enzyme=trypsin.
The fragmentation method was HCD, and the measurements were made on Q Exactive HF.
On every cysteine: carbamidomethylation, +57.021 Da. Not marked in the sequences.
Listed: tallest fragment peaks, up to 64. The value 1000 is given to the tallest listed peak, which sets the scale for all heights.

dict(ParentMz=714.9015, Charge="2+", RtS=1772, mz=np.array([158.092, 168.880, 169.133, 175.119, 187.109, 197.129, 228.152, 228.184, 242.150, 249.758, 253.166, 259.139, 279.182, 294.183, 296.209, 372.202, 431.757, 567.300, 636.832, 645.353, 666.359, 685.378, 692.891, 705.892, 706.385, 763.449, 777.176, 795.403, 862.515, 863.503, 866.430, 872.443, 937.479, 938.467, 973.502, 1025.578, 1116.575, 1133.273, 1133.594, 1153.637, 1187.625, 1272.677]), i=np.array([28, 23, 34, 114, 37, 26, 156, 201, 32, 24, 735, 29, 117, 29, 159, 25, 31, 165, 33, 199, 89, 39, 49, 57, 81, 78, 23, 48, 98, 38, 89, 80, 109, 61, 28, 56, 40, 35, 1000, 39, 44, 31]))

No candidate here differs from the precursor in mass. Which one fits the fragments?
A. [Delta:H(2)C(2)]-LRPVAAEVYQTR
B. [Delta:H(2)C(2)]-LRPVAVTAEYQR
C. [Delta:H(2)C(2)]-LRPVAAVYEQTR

Selected: A, [Delta:H(2)C(2)]-LRPVAAEVYQTR.

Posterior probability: 0.85
Annotated peaks: y10 (1133.594) | y11^2 (645.353) | y10^2 (567.300) | b2 (296.209) | b2-17 (279.182) | y1 (175.119) | y8 (937.479) | b8 (862.515) | y5 (666.359) | y7 (866.430) | precursor-17^2 (706.385) | b7 (763.449) | precursor-18^2 (705.892) | b9 (1025.578) | y6 (795.403) | y10-17 (1116.575) | b10 (1153.637) | int PV-28 (169.133) | y11-17^2 (636.832) | int VAA (242.150) | y11-17 (1272.677) | b8^2 (431.757) | y2-17 (259.139) | y1-17 (158.092) | int PV (197.129)